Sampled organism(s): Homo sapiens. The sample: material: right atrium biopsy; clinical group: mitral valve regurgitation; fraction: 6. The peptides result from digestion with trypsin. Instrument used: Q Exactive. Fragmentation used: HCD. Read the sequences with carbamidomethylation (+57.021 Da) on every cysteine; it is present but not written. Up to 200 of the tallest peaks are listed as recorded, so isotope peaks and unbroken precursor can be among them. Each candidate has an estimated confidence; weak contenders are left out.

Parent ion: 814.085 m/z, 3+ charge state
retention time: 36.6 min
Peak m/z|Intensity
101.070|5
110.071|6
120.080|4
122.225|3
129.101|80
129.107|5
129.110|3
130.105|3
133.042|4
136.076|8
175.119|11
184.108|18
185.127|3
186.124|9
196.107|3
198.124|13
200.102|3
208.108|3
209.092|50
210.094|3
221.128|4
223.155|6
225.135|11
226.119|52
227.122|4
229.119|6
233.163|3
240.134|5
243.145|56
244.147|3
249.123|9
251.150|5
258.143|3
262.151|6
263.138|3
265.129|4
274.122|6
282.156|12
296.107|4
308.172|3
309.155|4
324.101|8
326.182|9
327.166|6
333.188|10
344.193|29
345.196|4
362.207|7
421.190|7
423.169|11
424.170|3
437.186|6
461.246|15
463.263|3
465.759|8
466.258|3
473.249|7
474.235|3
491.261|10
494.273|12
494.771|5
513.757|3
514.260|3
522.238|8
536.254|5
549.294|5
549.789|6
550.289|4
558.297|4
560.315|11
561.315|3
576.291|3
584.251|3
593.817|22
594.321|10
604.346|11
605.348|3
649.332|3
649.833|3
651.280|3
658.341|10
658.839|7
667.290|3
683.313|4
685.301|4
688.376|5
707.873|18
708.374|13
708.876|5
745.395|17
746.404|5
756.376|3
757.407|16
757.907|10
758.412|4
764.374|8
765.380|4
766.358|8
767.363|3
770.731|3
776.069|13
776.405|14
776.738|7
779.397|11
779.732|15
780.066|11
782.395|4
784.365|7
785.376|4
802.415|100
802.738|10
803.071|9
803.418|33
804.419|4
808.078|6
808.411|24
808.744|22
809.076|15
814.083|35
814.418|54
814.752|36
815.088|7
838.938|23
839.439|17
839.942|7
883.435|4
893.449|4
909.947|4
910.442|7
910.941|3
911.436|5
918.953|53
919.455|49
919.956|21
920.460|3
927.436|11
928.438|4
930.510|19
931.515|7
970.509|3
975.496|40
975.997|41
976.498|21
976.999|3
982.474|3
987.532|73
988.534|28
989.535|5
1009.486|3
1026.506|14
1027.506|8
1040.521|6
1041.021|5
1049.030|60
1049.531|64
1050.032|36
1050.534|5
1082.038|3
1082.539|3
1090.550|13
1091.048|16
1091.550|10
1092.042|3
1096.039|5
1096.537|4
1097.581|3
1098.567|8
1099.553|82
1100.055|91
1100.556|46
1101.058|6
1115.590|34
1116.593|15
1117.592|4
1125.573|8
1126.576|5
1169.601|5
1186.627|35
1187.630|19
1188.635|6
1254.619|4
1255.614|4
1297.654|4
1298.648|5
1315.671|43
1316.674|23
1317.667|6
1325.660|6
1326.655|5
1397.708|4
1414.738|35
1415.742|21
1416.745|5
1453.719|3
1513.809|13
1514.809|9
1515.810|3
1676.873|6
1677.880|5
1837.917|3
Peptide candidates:
  NKTFLCYVVEAQGKGGQVQASR | 0.99
Modifications: only the fixed ones | Elemental formula: C105H170N32O33S | Share of listed intensity explained: 86% | From protein: C->U-editing enzyme APOBEC-2 (APOBEC2, Q9Y235) | Organism: Homo sapiens | Neutral mass: 2439.233 Da | Order not shown by the fragments: none
Peak annotations:
- 101.070: immonium Q
- 120.080: immonium F
- 133.042: immonium C(cam)
- 136.076: immonium Y
- 175.119: y1+
- 186.124: int. GK
- 200.102: int. AQ
- 221.128: int. TF-CO
- 225.135: b2-H2O+
- 226.119: b2-NH3+
- 227.122: b2-NH3+ M+1
- 229.119: int. VE
- 243.145: b2+
- 244.147: b2+ M+1
- 249.123: int. TF
- 262.151: y2+
- 263.138: int. YV
- 274.122: int. LC
- 296.107: int. CY-CO
- 324.101: int. CY
- 326.182: b3-H2O+
- 327.166: b3-NH3+
- 333.188: y3+
- 344.193: b3+
- 345.196: b3+ M+1
- 362.207: int. TFL
- 421.190: int. FLC
- 423.169: int. CYV
- 424.170: int. CYV M+1
- 437.186: int. LCY
- 461.246: y4+
- 463.263: a4+
- 465.759: y9++
- 466.258: y9++ M+1
- 473.249: b4-H2O+
- 474.235: b4-NH3+
- 491.261: b4+
- 494.273: y10++
- 494.771: y10++ M+1
- 513.757: b8++
- 514.260: b8++ M+1
- 522.238: int. TFLC
- 536.254: int. LCYV
- 549.294: y11-H2O++
- 549.789: y11-NH3++
- 550.289: y11-NH3++ M+1
- 558.297: y11++
- 560.315: y5+
- 561.315: y5+ M+1
- 584.251: int. FLCY
- 593.817: y12++
- 594.321: y12++ M+1
- 604.346: b5+
- 605.348: b5+ M+1
- 649.332: y13-H2O++
- 649.833: y13-H2O++ M+1
- 658.341: y13++
- 658.839: y13++ M+1
- 688.376: y6+
- 707.873: y14++
- 708.374: y14++ M+1
- 708.876: y14++ M+2
- 745.395: y7+
- 746.404: y7+ M+1
- 757.407: y15++
- 757.907: y15++ M+1
- 758.412: y15++ M+2
- 764.374: b6+
- 765.380: b6+ M+1
- 776.069: y21+++
- 776.405: y21+++ M+1
- 776.738: y21+++ M+2
- 802.415: y8+
- 803.418: y8+ M+1
- 804.419: y8+ M+2
- 808.078: precursor-H2O+++
- 808.411: precursor-NH3+++
- 808.744: precursor-NH3+++ M+1
- 809.076: precursor-NH3+++ M+2
- 814.083: precursor+++
- 814.418: precursor+++ M+1
- 814.752: precursor+++ M+2
- 815.088: precursor+++ M+3
- 838.938: y16++
- 839.439: y16++ M+1
- 839.942: y16++ M+2
- 909.947: y17-H2O++
- 910.442: y17-NH3++
- 910.941: y17-NH3++ M+1
- 911.436: y17-NH3++ M+2
- 918.953: y17++
- 919.455: y17++ M+1
- 919.956: y17++ M+2
- 920.460: y17++ M+3
- 927.436: b7+
- 928.438: b7+ M+1
- 930.510: y9+
- 931.515: y9+ M+1
- 970.509: y10-NH3+
- 975.496: y18++
- 975.997: y18++ M+1
- 976.498: y18++ M+2
- 976.999: y18++ M+3
- 987.532: y10+
- 988.534: y10+ M+1
- 989.535: y10+ M+2
- 1009.486: b8-NH3+
- 1026.506: b8+
- 1027.506: b8+ M+1
- 1040.521: y19-NH3++
- 1041.021: y19-NH3++ M+1
- 1049.030: y19++
- 1049.531: y19++ M+1
- 1050.032: y19++ M+2
- 1050.534: y19++ M+3
- 1090.550: y20-H2O++
- 1091.048: y20-H2O++ M+1
- 1091.550: y20-H2O++ M+2
- 1092.042: y20-H2O++ M+3
- 1097.581: y11-H2O+
- 1098.567: y11-NH3+
- 1099.553: y20++
- 1100.055: y20++ M+1
- 1100.556: y20++ M+2
- 1101.058: y20++ M+3
- 1115.590: y11+
- 1116.593: y11+ M+1
- 1117.592: y11+ M+2
- 1125.573: b9+
- 1126.576: b9+ M+1
- 1169.601: y12-NH3+
- 1186.627: y12+
- 1187.630: y12+ M+1
- 1188.635: y12+ M+2
- 1254.619: b10+
- 1255.614: b10+ M+1
- 1297.654: y13-H2O+
- 1298.648: y13-NH3+
- 1315.671: y13+
- 1316.674: y13+ M+1
- 1317.667: y13+ M+2
- 1325.660: b11+
- 1326.655: b11+ M+1
- 1397.708: y14-NH3+
- 1414.738: y14+
- 1415.742: y14+ M+1
- 1416.745: y14+ M+2
- 1453.719: b12+
- 1513.809: y15+
- 1514.809: y15+ M+1
- 1515.810: y15+ M+2
- 1676.873: y16+
- 1677.880: y16+ M+1